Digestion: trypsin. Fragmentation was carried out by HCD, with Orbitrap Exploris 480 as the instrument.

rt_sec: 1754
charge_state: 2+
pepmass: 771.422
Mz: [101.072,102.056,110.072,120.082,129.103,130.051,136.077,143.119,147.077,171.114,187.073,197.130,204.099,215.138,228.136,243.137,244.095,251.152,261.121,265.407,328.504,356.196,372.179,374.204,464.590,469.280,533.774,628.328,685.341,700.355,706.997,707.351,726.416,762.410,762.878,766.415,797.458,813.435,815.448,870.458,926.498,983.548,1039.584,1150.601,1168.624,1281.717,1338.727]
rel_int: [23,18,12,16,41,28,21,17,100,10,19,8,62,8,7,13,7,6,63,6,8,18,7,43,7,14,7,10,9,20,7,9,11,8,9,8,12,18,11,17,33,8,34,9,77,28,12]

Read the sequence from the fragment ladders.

For the precursor at m/z 771.422 in charge state 2+, the neutral mass is 1540.829 Da.

y series, reading in from the C-terminus, initial value water plus a proton (19.018):
y1 147.077: +128.059 = Q
y2 204.099: +57.022 = G
y3 261.121: +57.022 = G
y4 374.204: +113.083 = L/I
Spacing between the final y ion and MH+: 1167.63 = residues not identified by this step

Starting from a proton (1.007), the b series reads from the N-terminus:
b2 171.114: +170.107 = a mass that would fit A + V, or G + L/I
b4 356.196: +185.082 = a mass that would fit A + N, or G + Q
b5 469.280: +113.084 = L/I
b7 726.416: +257.136 = a mass that would fit A + W, or E + K, or R + T
b8 797.458: +71.042 = A
b9 926.498: +129.040 = E
b10 1039.584: +113.086 = L/I
b11 1168.624: +129.040 = E
b12 1281.717: +113.093 = L/I
b13 1338.727: +57.010 = G
Remainder from the last b ion to MH+ minus water: 185.10 = a mass that would fit A + N, or G + K, or G + Q

What the steps support is <gap 170.107><gap 185.082>L<gap 257.136>AELELGGQ; they leave the rest open. L = Leu or Ile.

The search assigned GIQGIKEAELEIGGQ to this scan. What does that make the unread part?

- GI: calculated 170.106, observed 170.107
- QG: calculated 185.080, observed 185.082
- KE: calculated 257.138, observed 257.136
Calculated mass 1540.810 Da; observed 1540.829 Da.

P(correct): 90%
Identified fragments:
- immonium Q, 101.072
- immonium E, 102.056
- y1-NH3, 130.051
- a2, 143.119
- y1, 147.077
- b2, 171.114
- y2-NH3, 187.073
- y2, 204.099
- internal-EL-CO, 215.138
- internal-IGG, 228.136
- internal-EL, 243.137
- y3-NH3, 244.095
- y3, 261.121
- b4, 356.196
- internal-ELE, 372.179
- y4, 374.204
- b5, 469.280
- b7, 726.416
- prec-H2O^2, 762.410
- b8, 797.458
- b9, 926.498
- b10, 1039.584
- b11, 1168.624
- b12, 1281.717
- b13, 1338.727